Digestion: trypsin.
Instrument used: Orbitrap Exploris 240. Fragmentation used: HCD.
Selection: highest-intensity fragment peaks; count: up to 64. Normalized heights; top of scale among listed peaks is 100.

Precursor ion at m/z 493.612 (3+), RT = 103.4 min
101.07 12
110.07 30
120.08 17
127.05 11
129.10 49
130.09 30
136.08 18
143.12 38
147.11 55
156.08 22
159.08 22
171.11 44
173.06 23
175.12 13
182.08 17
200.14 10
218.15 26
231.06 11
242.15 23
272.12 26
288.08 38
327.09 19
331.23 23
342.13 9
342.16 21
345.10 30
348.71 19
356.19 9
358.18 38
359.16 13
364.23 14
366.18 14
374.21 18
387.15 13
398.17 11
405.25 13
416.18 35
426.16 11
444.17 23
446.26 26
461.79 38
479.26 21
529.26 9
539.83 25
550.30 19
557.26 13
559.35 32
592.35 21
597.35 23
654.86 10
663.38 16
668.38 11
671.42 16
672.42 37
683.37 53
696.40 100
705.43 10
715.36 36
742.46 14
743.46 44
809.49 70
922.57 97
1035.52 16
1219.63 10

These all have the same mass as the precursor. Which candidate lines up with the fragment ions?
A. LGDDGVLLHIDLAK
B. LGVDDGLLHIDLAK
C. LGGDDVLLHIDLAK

Candidate A. Number of matched b and y ions: 17 for A, 15 for B and 15 for C.

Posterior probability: 0.99
Matched peaks: 696.40 [y6+] | 922.57 [y8+] | 809.49 [y7+] | 147.11 [y1+] | 683.37 [y13++] | 129.10 [y1-H2O+] | 171.11 [b2+] | 461.79 [y8++] | 143.12 [a2+] | 288.08 [GDD internal] | 559.35 [y5+] | 110.07 [H immonium] | 130.09 [y1-NH3+] | 345.10 [GDDG internal] | 218.15 [y2+] | 446.26 [y4+] | 272.12 [DGV internal] | 539.83 [y10++] | 173.06 [GD internal] | 597.35 [y11++] | 331.23 [y3+] | 479.26 [LHID internal] | 348.71 [y6++] | 364.23 [LLH internal] | 366.18 [HID internal] | 557.26 [b6+] | 405.25 [y7++] | 387.15 [DDGV internal] | 231.06 [DD internal] | 654.86 [y12++] | 200.14 [y2-H2O+] | 529.26 [a6+]